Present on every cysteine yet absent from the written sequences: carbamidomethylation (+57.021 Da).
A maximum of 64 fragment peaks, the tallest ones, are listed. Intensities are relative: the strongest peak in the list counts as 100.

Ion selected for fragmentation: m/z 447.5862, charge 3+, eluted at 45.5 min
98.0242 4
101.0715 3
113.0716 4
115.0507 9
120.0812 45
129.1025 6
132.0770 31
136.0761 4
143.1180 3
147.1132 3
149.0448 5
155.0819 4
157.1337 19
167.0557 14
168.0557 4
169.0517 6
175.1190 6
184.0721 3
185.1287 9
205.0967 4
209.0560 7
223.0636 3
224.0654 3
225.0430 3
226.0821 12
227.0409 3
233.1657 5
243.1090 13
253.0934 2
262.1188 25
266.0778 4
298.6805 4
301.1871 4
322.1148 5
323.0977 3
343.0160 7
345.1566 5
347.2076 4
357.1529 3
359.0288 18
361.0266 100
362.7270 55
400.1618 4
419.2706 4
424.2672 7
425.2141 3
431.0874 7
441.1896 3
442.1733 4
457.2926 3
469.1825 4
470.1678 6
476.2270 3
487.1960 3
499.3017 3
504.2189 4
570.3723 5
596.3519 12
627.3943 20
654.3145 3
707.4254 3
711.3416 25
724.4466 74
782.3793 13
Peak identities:
* 101.07 = Q immonium
* 120.08 = F immonium
* 129.10 = y1-H2O
* 147.11 = y1
* 226.08 = b2-NH3
* 243.11 = b2
* 262.12 = internal-GGF
* 301.19 = y3
* 357.15 = b4
* 362.73 = y7++
* 419.27 = y8++
* 424.27 = internal-PGIR
* 457.29 = y4
* 476.23 = a5
* 487.20 = b5-NH3
* 504.22 = b5
* 570.37 = y5
* 627.39 = y6
* 707.43 = y7-NH3
* 724.45 = y7
Best hit: NQGGFIPGIRPGK
Conf.: 99%
Monoisotopic mass: 1339.7361 Da
Share of listed intensity explained: 43%
Cleavages seen: 9 of 12
Source protein: Protein translocase subunit SecY (secY, P72179)
Location: 71-83
Taxon: Paracoccus denitrificans
Neutral mass: 1339.737 Da

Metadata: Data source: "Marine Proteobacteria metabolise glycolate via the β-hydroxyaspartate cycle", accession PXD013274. The sample originates from Paracoccus denitrificans PD1222. The sample: strain: PD1222; material: cells; time: mid-exponential phase; extract: SDS lysate, tryptic peptides (SP3). Digestion protease: trypsin. Spectrometer: Q Exactive.